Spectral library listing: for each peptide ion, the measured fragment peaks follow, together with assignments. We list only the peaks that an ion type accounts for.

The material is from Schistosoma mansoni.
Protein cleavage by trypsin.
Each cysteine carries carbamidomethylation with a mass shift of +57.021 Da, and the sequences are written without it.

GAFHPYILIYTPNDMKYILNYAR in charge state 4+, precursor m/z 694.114
212.103 96 internal-PN
228.135 44 internal-LN
237.124 81 internal-YT-CO
261.123 37 internal-PY
265.118 37 internal-YT
327.129 294 internal-PND
374.208 59 internal-PYI
385.198 88 a4
413.193 232 b4
458.170 47 internal-PNDM
523.262 195 y4
579.313 36 b10-H2O^2
586.265 78 internal-PNDMK
636.346 401 y5
673.311 238 b6
749.434 416 y6
758.400 127 a7
786.394 733 b7
871.482 92 a8
899.476 999 b8
912.494 896 y7
1012.557 482 b9
1040.588 497 y8
1171.626 237 y9
1286.654 115 y10
1400.693 108 y11
1497.750 56 y12
1498.743 81 y12 isotope
Conf.: almost certain

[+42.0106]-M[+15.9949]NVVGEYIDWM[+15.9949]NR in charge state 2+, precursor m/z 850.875
136.076 48 imm. Y
159.092 28 imm. W
162.058 27 a1
175.119 75 y1
186.124 514 internal-NV-CO
190.053 783 b1
214.119 123 internal-NV
240.098 66 b2-CH4SO
272.135 47 y2-NH3
289.162 57 y2
304.096 859 b2
313.188 53 internal-NVV
339.166 51 b3-CH4SO
372.200 31 y3-CH4SO
375.169 489 a3
403.164 732 b3
436.198 63 y3
502.233 151 b4
558.278 395 y4-CH4SO
622.276 213 y4
673.306 164 y5-CH4SO
737.304 190 y5
786.389 95 y6-CH4SO
949.452 247 y7-CH4SO
1013.447 149 y7
1078.495 90 y8-CH4SO
1135.517 999 y9-CH4SO
1182.496 15 y9-NH3
1199.512 452 y9
1234.587 945 y10-CH4SO
1280.572 45 y10-H2O
1298.587 336 y10
Conf.: almost certain